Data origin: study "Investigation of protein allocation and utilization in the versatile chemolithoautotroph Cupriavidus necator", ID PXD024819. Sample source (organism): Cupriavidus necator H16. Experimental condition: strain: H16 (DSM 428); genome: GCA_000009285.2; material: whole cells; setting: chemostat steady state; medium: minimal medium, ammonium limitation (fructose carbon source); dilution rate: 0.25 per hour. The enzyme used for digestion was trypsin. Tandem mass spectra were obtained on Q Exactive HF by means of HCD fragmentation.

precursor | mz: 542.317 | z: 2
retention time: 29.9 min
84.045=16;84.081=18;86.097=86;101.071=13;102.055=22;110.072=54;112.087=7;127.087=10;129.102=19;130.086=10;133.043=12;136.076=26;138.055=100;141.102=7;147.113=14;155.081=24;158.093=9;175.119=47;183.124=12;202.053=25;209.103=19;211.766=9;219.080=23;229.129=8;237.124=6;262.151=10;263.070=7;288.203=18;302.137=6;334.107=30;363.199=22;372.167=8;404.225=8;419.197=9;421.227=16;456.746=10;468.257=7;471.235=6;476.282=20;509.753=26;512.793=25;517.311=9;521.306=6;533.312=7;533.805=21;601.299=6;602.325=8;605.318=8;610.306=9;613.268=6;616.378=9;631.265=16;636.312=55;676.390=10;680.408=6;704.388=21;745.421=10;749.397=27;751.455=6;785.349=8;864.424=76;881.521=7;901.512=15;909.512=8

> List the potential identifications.
  (+26)-RGVEVLASAR [85%]

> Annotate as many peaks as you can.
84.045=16 [imm. E-H2O];84.081=18 [unassigned];86.097=86 [imm. L/I];101.071=13 [unassigned];102.055=22 [imm. E];110.072=54 [unassigned];112.087=7 [imm. R-NH3];127.087=10 [unassigned];129.102=19 [unassigned];130.086=10 [unassigned];133.043=12 [unassigned];136.076=26 [unassigned];138.055=100 [unassigned];141.102=7 [unassigned];147.113=14 [unassigned];155.081=24 [unassigned];158.093=9 [y_1-NH3];175.119=47 [y_1];183.124=12 [b_1];202.053=25 [unassigned];209.103=19 [unassigned];211.766=9 [unassigned];219.080=23 [unassigned];229.129=8 [y_2-NH3];237.124=6 [unassigned];262.151=10 [unassigned];263.070=7 [unassigned];288.203=18 [unassigned];302.137=6 [unassigned];334.107=30 [unassigned];363.199=22 [unassigned];372.167=8 [unassigned];404.225=8 [y_4];419.197=9 [unassigned];421.227=16 [unassigned];456.746=10 [unassigned];468.257=7 [b_4];471.235=6 [unassigned];476.282=20 [unassigned];509.753=26 [unassigned];512.793=25 [unassigned];517.311=9 [y_5];521.306=6 [unassigned];533.312=7 [prec-H2O²⁺];533.805=21 [prec-NH3²⁺];601.299=6 [unassigned];602.325=8 [unassigned];605.318=8 [unassigned];610.306=9 [unassigned];613.268=6 [unassigned];616.378=9 [y_6];631.265=16 [unassigned];636.312=55 [unassigned];676.390=10 [unassigned];680.408=6 [b_6];704.388=21 [unassigned];745.421=10 [y_7];749.397=27 [unassigned];751.455=6 [unassigned];785.349=8 [unassigned];864.424=76 [unassigned];881.521=7 [a_9];901.512=15 [y_9];909.512=8 [b_9]